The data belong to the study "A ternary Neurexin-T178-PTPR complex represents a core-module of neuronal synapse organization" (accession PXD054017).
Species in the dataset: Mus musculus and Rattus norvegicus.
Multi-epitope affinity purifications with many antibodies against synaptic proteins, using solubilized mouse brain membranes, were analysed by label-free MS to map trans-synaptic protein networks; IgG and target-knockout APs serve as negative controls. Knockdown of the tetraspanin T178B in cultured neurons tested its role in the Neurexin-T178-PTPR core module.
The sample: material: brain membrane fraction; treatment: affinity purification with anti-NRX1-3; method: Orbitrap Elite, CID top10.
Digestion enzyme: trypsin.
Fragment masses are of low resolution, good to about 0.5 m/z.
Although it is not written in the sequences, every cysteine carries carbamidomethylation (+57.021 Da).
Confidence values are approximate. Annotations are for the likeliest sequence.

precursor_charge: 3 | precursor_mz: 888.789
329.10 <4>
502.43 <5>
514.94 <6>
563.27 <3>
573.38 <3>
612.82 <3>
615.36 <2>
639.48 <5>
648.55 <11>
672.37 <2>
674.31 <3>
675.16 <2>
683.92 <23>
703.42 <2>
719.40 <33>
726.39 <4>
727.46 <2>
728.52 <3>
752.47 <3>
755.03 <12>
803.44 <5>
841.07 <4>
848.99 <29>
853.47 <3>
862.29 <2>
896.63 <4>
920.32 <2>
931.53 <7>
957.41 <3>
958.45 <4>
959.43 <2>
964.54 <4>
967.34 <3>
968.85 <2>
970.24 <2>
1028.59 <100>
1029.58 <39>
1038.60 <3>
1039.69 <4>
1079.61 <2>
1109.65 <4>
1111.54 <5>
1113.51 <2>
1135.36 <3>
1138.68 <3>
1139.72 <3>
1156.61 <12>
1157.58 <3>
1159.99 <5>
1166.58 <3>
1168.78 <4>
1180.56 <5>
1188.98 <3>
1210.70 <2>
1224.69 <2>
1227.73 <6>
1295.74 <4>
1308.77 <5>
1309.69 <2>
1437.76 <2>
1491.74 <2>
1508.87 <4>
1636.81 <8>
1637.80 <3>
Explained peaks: 329.10 b4, 502.43 y4, 514.94 y10²⁺, 573.38 y5, 648.55 b14²⁺, 683.92 b15²⁺, 719.40 b16²⁺, 752.47 b9, 755.03 b17²⁺, 803.44 y7, 853.47 a10, 964.54 b11-H2O, 1028.59 y10, 1029.58 y10+i, 1111.54 b12, 1139.72 y11-NH3, 1156.61 y11, 1157.58 y11+i, 1168.78 y24²⁺, 1210.70 y12-NH3, 1224.69 b13, 1227.73 y12, 1295.74 b14, 1437.76 b16, 1508.87 b17, 1636.81 b18, 1637.80 b18+i
ID: EAGAPGPATETELAAAAQPGAETALTLR
Match confidence: fairly confident
Chemical formula: C113H186N32O42
Theoretical neutral mass: 2663.3402 Da
Explained intensity: 69%
Bond coverage: 12 of 27
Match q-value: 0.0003
Organism: Mus musculus
Precursor neutral mass: 2663.345 Da
Order taken from the database: E1-A4, P5-T9, E10-E12, P19-A21, E22-T23, L25-R28